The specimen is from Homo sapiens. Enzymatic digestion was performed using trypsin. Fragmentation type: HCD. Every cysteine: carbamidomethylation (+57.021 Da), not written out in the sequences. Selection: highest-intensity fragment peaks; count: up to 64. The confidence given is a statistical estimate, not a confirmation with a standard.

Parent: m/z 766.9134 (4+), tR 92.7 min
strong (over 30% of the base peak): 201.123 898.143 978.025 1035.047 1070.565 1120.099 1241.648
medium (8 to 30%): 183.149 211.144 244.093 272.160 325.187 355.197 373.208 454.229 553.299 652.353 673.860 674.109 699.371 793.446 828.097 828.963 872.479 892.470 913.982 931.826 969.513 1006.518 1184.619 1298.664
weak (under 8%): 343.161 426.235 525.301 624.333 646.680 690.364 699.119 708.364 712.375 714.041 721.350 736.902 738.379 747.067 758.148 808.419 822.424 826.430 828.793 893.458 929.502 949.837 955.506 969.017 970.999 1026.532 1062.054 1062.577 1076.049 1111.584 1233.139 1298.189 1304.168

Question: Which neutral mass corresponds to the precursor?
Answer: Subtract 1.00728 from the m/z and multiply the result by 4: 3063.624 Da.

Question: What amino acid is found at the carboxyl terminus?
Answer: K = lysine.

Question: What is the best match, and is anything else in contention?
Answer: TVATPLNQ[Deamidated]VANPNSAIFGGARPREEVVQK, 0.85; alternatively TVATPLN[Deamidated]QVANPNSAIFGGARPREEVVQK, 0.10
The doubt is over which residue is modified.

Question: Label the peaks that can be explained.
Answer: 736.902 (y13^2), 793.446 (y14^2), 828.963 (y15^2), 872.479 (y16^2), 929.502 (y17^2), 978.025 (y18^2), 652.353 (y18^3), 1035.047 (y19^2), 690.364 (y19^3), 1070.565 (y20^2), 714.041 (y20^3), 1120.099 (y21^2), 747.067 (y21^3), 1184.619 (y22^2), 1241.648 (y23^2), 828.097 (y23^3), 1298.189 (y24^2), 898.143 (y25^3), 931.826 (y26^3), 699.119 (y26^4), 955.506 (y27^3), 201.123 (b2), 272.160 (b3), 373.208 (b4), 826.430 (b8), 969.017 (y18-H2O^2), 969.513 (y18-NH3^2), 1026.532 (y19-NH3^2), 1062.054 (y20-NH3^2), 1111.584 (y21-NH3^2), 1233.139 (y23-NH3^2), 355.197 (b4-H2O), 808.419 (b8-H2O), 183.149 (int. PL-CO), 211.144 (int. PL), 244.093 (int. NQ[Deamidated]), 325.187 (int. PLN), 343.161 (int. NQ[Deamidated]V), 426.235 (int. TPLN), 454.229 (int. PLNQ[Deamidated]), 553.299 (int. PLNQ[Deamidated]V), 624.333 (int. PLNQ[Deamidated]VA), 699.371 (y26^4+i)